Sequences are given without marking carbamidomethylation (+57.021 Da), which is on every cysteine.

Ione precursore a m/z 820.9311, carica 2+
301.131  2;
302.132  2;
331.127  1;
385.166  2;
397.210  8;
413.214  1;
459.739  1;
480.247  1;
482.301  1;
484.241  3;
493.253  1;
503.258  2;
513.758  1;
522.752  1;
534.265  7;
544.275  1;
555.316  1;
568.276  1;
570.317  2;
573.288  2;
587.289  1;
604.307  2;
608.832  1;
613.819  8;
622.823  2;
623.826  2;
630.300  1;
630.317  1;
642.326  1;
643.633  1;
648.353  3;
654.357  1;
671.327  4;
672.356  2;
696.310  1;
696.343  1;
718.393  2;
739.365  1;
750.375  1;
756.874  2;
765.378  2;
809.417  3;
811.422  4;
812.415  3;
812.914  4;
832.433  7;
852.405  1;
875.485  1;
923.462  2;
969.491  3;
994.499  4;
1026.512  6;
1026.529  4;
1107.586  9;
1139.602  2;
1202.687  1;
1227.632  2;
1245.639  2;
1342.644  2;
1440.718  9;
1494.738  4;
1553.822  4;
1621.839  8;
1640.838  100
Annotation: 397.210: y(3), 534.265: y(4), 718.393: y(6), 832.433: y(7), 969.491: y(8), 1026.512: y(9), 513.758: y(9)^2, 1139.602: y(10), 613.819: y(11)^2, 671.327: y(12)^2, 1440.718: y(13), 1553.822: y(14), 672.356: b(7), 809.417: b(8), 923.462: b(9), 994.499: b(10), 1107.586: b(11), 622.823: b(12)^2, 1494.738: b(14), 630.317: y(5)-NH3, 484.241: b(5)-H2O, 739.365: b(14)-NH3^2, 812.415: precursor-NH3^2, 1640.838: precursor, 812.914: precursor-NH3^2 13C
Top candidate: SLVDSLGHNALHYSK
Confidence in the match: high
Modified residues: none
Theoretical neutral mass: 1639.8318 Da
Share of listed intensity explained: 75%
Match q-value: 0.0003
Source protein: Ankycorbin (Rai14, Q9EP71)
Taxon: Mus musculus
Measured neutral mass: 1639.848 Da

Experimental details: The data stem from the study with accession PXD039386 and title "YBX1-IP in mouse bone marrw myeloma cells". Organism of origin: Mus musculus. Experimental condition: material: bone marrow myeloma cells; treatment: immunoprecipitation with anti-YBX1 antibody; extract: YBX1 immunoprecipitate, in-gel trypsin digest. The proteins were cleaved with trypsin. Fragmentation by CID; spectra measured on Q Exactive HF.